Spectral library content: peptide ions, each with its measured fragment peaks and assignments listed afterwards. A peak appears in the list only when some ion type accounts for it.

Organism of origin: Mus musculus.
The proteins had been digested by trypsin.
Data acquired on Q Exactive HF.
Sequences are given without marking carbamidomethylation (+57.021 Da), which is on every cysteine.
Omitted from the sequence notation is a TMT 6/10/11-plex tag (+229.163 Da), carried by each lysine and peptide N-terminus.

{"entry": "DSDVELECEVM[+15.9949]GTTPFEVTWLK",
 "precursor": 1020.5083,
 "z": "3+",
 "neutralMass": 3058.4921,
 "mass": [102.0556,120.0813,133.0434,205.0647,215.1395,217.1342,230.1707,243.1344,245.1289,247.1117,272.0708,277.1188,290.0808,345.1976,346.1761,371.1389,374.1714,376.2762,389.1487,473.2405,475.2204,489.3606,547.2575,574.2880,646.3259,675.4412,747.3721,775.3690,776.4880,860.4620,875.5574,888.4536,989.5005,1004.5967,1017.4963,1149.5309,1151.6649,1177.5303,1248.7222,1278.5769,1306.5707,1405.6410],
 "rel_int": [14,12,11,9,4,21,48,13,18,4,6,5,13,13,5,5,27,73,8,6,4,50,51,4,29,31,10,100,41,6,17,46,7,10,53,6,5,13,26,7,26,9],
 "ion": ["immonium E","immonium F","immonium C(cam)","internal-M[+15.9949]G","internal-EL-CO","internal-PF-CO","intact tag","internal-EL","internal-PF","internal-VM[+15.9949]","internal-EC-H2O","internal-FE","internal-EC","b1+","internal-TPF","internal-CEV-H2O","internal-PFE","y1+","internal-CEV","internal-PFEV","internal-TPFE","y2+","b3+","internal-PFEVT","b4+","y3+","a5+","b5+","y4+","a6+","y5+","b6+","a7+","y6+","b7+","a8+","y7+","b8+","y8+","a9+","b9+","b10+"]}
Match probability: 0.99